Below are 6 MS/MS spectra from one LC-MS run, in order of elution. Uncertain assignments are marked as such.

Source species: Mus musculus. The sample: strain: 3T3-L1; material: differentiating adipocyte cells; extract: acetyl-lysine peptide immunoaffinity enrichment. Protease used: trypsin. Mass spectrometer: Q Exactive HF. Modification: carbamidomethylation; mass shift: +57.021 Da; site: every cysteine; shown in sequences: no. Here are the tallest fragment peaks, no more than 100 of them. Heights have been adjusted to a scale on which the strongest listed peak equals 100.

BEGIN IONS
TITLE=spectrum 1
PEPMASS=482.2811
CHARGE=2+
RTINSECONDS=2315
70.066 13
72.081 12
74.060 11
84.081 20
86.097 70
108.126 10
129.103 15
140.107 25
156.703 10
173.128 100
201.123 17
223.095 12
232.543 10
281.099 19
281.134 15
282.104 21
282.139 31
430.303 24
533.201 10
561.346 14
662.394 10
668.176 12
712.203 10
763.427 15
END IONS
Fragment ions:
430.303 → y3 +K[Propionyl]VK
561.346 → y4 +M
662.394 → y5 +T
763.427 → y6 +T
201.123 → b2 +SL
129.103 → y1-H2O
173.128 → a2
72.081 → Imm-V
74.060 → Imm-T
84.081 → Imm-K-NH3
86.097 → Imm-L/I
Peptide: SLTTMK[Propionyl]VK [85%]; alternatively something unlisted [15%]
Formula: C42H78N10O13S
Calculated mass: 962.5471 Da

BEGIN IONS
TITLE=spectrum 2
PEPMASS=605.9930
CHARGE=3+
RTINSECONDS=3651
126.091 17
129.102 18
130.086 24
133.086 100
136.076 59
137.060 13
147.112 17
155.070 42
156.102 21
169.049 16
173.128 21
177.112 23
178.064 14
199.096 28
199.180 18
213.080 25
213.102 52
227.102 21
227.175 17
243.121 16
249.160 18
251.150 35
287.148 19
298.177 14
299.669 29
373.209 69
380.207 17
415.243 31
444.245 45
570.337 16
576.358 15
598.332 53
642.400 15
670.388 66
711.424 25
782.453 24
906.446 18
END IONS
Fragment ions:
147.112 → y1 +K
373.209 → y3 +PE
444.245 → y4 +A
906.446 → y8
251.150 → b2 +HI
598.332 → b4 +FK[Lactyl]
299.669 → b4^2+
711.424 → b5 +L
782.453 → b6 +A
129.102 → y1-H2O
130.086 → y1-NH3
380.207 → b3-H2O
570.337 → a4
136.076 → Imm-Y
Peptide: HIFK[Lactyl]LAQGEYIAPEK [75%]; alternatively something unlisted [25%]

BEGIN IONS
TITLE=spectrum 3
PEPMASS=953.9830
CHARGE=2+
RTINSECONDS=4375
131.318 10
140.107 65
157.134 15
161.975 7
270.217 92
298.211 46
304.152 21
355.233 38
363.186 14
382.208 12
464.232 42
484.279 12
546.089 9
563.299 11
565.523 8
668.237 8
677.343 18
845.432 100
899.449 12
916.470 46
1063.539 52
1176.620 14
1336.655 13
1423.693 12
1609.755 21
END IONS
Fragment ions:
363.186 → y3 +SEK
464.232 → y4 +T
563.299 → y5 +V
677.343 → y6 +N
845.432 → y8 +PA
916.470 → y9 +A
1063.539 → y10 +F
1176.620 → y11 +I
1336.655 → y12 +C
1423.693 → y13 +S
1609.755 → y15 +GE
298.211 → b2 +K[Propionyl]L
355.233 → b3 +G
484.279 → b4 +E
899.449 → y9-NH3
157.134 → a1
270.217 → a2
382.208 → PANV internal
Peptide: K[Propionyl]LGESCIFAPANVTSEK [85%]; alternatively something unlisted [15%]
Formula: C83H135N21O28S
Calculated mass: 1905.9506 Da

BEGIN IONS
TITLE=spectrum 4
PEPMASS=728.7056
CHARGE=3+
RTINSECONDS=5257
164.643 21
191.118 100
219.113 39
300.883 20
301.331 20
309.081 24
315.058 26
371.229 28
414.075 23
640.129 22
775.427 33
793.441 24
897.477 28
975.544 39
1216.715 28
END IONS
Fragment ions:
775.427 → y6
975.544 → y8 +TV
1216.715 → y10 +QL
897.477 → y15^2+
219.113 → b2 +FA
371.229 → y3-H2O
191.118 → a2
Peptide: FADGPDEVHQLTVAK[Propionyl]MELK [40%]; alternatively something unlisted [60%]

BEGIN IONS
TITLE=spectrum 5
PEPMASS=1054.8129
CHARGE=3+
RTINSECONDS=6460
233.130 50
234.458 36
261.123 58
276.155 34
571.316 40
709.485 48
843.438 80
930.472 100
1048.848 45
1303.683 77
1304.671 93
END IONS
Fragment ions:
276.155 → y2 +EK
843.438 → y7
930.472 → y8 +S
1303.683 → y11 +PYL
233.130 → PY-CO internal
261.123 → PY internal
Peptide: DIYYN[Deamidated]NMEEICGGEK[Acetyl]PYLSPDILEEK [30%]; alternatively DIYYNN[Deamidated]MEEICGGEK[Acetyl]PYLSPDILEEK [25%]; alternatively something unlisted [45%]

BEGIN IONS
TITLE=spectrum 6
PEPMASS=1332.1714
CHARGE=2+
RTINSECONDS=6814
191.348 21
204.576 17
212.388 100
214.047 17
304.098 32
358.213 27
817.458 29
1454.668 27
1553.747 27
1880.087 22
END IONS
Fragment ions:
817.458 → y7
1454.668 → y12
1553.747 → y13 +V
358.213 → b3 +FPL
Peptide: FPLFTAVYK[Acetyl]VCYEGQPVGEFIR at M+1 [60%]; alternatively something unlisted [40%]